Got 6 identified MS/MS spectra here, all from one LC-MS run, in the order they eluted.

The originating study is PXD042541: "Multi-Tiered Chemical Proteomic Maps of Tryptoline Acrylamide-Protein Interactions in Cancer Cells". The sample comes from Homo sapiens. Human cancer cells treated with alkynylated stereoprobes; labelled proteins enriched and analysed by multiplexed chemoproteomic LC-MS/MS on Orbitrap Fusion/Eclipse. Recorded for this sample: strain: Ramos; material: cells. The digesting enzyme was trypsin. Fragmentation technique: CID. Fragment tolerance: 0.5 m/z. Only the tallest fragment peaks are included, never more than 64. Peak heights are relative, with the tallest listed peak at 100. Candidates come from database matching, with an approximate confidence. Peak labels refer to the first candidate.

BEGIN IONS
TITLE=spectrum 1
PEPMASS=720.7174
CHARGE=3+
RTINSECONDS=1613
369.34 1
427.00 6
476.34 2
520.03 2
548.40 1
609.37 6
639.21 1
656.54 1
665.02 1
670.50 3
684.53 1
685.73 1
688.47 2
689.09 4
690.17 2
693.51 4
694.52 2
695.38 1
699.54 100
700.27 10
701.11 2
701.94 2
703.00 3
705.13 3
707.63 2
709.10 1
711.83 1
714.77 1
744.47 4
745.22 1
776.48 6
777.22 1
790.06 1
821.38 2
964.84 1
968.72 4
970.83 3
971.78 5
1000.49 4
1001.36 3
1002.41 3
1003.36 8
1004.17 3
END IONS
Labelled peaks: 609.37 y5+, 821.38 y7+ +PD, 427.00 b2++ +(tmtpro)-K(tmtpro)D, 670.50 b7++, 776.48 b9++ +PD
Match: (tmtpro)-K(tmtpro)DVSGPM(ox)PDSYSPR (0.90)
Calculated mass: 2159.1178 Da
Intensity explained: 11%
From protein: Valine--tRNA ligase (VARS1, P26640)
Species: Homo sapiens
Observed mass: 2159.130 Da

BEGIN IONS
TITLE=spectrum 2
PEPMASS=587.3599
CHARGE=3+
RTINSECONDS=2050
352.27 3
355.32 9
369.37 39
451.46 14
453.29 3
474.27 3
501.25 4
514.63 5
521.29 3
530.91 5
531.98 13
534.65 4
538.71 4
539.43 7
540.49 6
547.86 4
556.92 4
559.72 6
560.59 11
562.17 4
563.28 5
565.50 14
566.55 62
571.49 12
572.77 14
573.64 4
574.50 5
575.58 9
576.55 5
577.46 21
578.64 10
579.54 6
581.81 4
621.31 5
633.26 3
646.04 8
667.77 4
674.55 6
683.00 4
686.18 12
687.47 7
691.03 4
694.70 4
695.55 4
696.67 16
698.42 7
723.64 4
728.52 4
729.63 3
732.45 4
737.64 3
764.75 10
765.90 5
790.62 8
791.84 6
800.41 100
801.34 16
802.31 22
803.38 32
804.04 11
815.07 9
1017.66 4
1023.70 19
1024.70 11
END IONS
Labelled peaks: 369.37 y3+ +PPR, 698.42 y6+ +DIT, 1023.70 y9+ +PVE, 737.64 b1+ +(tmtpro)-K(tmtpro), 531.98 b4++ +PVE, 646.04 b6++ +DI, 696.67 b7++ +T, 1024.70 y9+ M+1
Match: (tmtpro)-K(tmtpro)PVEDITPPR (0.85)
Calculated mass: 1759.0489 Da
Intensity explained: 17%
From protein: Gamma-tubulin complex component 2 (TUBGCP2, Q9BSJ2)
Species: Homo sapiens
Observed mass: 1759.058 Da

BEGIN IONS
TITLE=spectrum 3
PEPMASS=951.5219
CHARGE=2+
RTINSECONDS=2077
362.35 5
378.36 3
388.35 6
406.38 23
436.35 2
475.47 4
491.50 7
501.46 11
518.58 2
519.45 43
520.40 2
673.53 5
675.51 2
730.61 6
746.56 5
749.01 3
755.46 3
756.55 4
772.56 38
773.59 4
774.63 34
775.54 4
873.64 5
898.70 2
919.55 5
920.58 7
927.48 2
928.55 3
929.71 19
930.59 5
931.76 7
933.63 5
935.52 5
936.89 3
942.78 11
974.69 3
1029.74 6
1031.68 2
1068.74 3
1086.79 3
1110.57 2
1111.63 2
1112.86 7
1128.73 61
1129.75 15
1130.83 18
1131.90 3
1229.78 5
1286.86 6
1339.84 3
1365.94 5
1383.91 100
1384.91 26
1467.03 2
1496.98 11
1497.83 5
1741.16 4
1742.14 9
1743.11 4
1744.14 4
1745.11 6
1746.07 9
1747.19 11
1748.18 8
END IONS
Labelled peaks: 436.35 y4+, 675.51 y7+ +PAA, 772.56 y8+ +P, 873.64 y9+ +T, 974.69 y10+ +T, 1031.68 y11+ +G, 1128.73 y12+ +P, 1229.78 y13+ +T, 1286.86 y14+ +G, 1383.91 y15+ +P, 1496.98 y16+ +L, 749.01 y16++, 406.38 b1+ +(tmtpro)-T, 519.45 b2+ +L, 673.53 b4+ +PG, 774.63 b5+ +T, 928.55 b7+ +PG, 1029.74 b8+ +T, 1130.83 b9+ +T, 1467.03 b13+, 755.46 y8-NH3+, 1365.94 y15-H2O+, 501.46 b2-H2O+, 756.55 b5-H2O+, 1112.86 b9-H2O+, 491.50 a2+, 746.56 a5+, 942.78 parent-H2O++, 520.40 b2+ M+1, 773.59 y8+ M+1, 775.54 b5+ M+1, 1129.75 y12+ M+1, 1131.90 b9+ M+1, 1384.91 y15+ M+1, 1497.83 y16+ M+1
Match: (tmtpro)-TLPGTPGTTPPAASSSR (0.99)
Calculated mass: 1901.0179 Da
Intensity explained: 76%
From protein: Dystrophia myotonica WD repeat-containing protein (DMWD, Q09019)
Species: Homo sapiens
Observed mass: 1901.029 Da

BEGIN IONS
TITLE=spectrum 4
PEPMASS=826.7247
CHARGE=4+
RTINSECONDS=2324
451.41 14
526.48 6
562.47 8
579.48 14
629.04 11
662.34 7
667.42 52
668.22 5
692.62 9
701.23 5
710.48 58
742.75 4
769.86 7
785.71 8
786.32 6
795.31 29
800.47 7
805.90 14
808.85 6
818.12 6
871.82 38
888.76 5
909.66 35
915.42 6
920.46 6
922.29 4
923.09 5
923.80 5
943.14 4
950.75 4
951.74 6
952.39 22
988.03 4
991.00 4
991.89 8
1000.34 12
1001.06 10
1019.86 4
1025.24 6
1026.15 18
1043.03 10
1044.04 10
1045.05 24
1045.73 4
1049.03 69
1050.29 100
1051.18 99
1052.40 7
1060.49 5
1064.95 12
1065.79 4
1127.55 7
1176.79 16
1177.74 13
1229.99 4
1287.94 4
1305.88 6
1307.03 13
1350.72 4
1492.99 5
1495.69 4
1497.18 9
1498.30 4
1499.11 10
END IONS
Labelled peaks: 451.41 y1+ +K(tmtpro), 579.48 y2+ +Q, 692.62 y3+ +L, 950.75 y5+ +EE, 1176.79 y7+ +PE, 526.48 b5++, 629.04 b11+++, 1000.34 b12++ +D, 667.42 b12+++, 1064.95 b13++ +E, 710.48 b13+++, 785.71 b15+++ +PE, 1307.03 b17++ +EE, 871.82 b17+++, 909.66 b18+++ +L, 562.47 y2-NH3+
Match: (tmtpro)-GK(tmtpro)GSLGSQGAK(tmtpro)DEPEEELQK(tmtpro) (0.99)
Calculated mass: 3302.8464 Da
Intensity explained: 33%
From protein: Treacle protein (TCOF1, Q13428)
Species: Homo sapiens
Observed mass: 3302.870 Da

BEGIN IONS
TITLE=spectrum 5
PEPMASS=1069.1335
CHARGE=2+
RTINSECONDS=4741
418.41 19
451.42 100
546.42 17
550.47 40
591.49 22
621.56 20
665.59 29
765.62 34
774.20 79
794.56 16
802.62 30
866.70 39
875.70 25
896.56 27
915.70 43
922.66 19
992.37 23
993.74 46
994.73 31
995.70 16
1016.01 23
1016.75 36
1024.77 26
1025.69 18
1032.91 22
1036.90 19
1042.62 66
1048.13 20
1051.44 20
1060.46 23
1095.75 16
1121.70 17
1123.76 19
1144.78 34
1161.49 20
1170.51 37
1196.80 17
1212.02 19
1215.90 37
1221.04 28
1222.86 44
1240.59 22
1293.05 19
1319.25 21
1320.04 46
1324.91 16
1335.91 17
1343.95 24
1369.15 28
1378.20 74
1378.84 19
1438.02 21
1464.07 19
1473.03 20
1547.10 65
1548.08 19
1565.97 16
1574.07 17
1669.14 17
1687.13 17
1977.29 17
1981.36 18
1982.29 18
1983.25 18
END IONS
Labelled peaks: 451.42 y1+ +K(tmtpro), 665.59 y3+ +TL, 794.56 y4+ +E, 922.66 y5+ +Q, 993.74 y6+ +A, 1121.70 y7+ +Q, 1222.86 y8+ +T, 1335.91 y9+ +L, 1464.07 y10+ +Q, 418.41 b1+ +(tmtpro)-L, 546.42 b2+ +Q, 802.62 b4+ +QQ, 915.70 b5+ +L, 1016.75 b6+ +T, 1144.78 b7+ +Q, 1215.90 b8+ +A, 1343.95 b9+ +Q, 1473.03 b10+ +E, 1574.07 b11+ +T, 1687.13 b12+ +L, 1669.14 b12-H2O+, 1060.46 parent-H2O++, 994.73 y6+ M+1
Match: (tmtpro)-LQQQLTQAQETLK(tmtpro) (0.99)
Calculated mass: 2136.2400 Da
Intensity explained: 37%
From protein: Transducin beta-like protein 2 (TBL2, Q9Y4P3)
Species: Homo sapiens
Observed mass: 2136.252 Da

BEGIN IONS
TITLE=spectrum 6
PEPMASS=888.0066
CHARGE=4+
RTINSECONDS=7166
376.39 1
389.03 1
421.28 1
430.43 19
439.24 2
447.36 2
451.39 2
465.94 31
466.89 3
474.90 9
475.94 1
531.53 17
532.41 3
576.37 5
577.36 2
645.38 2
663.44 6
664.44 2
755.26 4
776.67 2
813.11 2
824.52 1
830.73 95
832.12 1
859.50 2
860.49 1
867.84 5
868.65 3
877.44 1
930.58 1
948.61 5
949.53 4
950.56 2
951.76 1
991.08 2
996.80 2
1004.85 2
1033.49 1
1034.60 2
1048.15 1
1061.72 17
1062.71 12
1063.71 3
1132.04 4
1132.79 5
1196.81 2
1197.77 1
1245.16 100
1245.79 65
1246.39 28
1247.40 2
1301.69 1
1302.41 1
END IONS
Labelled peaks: 1132.04 y18++, 1245.16 y20++ +PE, 576.37 b3+ +(tmtpro)-AAE, 663.44 b4+ +S, 948.61 b7+ +LTA, 474.90 b7++, 1061.72 b8+ +I, 531.53 b8++, 645.38 b4-H2O+, 859.50 b6-H2O+, 430.43 b6-H2O++ or b2-NH3+, 577.36 b3+ M+1, 664.44 b4+ M+1, 860.49 b6-H2O+ M+1, 1062.71 b8+ M+1
Match: (tmtpro)-AAESLTAIPEPASPQLLETPIHASQIQK(tmtpro) (0.90)
Calculated mass: 3547.9747 Da
Intensity explained: 42%
From protein: Mediator of DNA damage checkpoint protein 1 (MDC1, Q14676)
Species: Homo sapiens
Observed mass: 3547.997 Da